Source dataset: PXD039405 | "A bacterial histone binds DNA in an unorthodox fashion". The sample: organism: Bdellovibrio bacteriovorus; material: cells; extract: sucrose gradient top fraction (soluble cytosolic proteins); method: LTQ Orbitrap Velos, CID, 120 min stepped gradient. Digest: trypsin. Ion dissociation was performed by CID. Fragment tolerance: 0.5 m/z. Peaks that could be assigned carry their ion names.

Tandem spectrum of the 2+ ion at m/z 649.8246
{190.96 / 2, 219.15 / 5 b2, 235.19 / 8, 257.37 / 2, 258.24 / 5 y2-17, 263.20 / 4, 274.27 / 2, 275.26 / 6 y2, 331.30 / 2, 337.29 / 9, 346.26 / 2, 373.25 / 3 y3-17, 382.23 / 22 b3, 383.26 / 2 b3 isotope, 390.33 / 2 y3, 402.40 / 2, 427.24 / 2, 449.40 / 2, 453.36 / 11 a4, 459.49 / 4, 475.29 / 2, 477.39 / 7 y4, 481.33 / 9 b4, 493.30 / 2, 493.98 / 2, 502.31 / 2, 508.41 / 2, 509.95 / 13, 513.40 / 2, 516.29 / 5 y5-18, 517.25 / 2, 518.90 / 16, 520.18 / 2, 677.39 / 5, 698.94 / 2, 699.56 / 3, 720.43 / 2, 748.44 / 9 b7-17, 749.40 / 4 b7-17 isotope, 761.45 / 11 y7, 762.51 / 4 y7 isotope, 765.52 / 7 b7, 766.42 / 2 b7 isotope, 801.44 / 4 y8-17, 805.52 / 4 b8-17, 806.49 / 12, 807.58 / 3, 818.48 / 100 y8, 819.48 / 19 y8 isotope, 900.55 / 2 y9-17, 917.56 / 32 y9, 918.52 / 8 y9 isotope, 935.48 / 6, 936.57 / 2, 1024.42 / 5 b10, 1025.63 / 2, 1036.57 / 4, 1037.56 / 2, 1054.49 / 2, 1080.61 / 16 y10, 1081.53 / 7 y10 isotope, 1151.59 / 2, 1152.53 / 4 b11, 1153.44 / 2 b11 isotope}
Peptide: FAYVGNIGSDQK, 99%
Modifications: none; Molecular formula: C58H87N15O19; Theoretical neutral mass: 1297.6303 Da; Error: +3.4 ppm; Matched intensity: 71%; Backbone bonds with an ion: 9 of 11; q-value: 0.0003; Protein: Xanthine dehydrogenase accessory protein XdhC (B9G79_06130, A0A1Z3ND86); Neutral mass: 1297.635 Da; Stretches of unproven order: F1-A2, N6-I7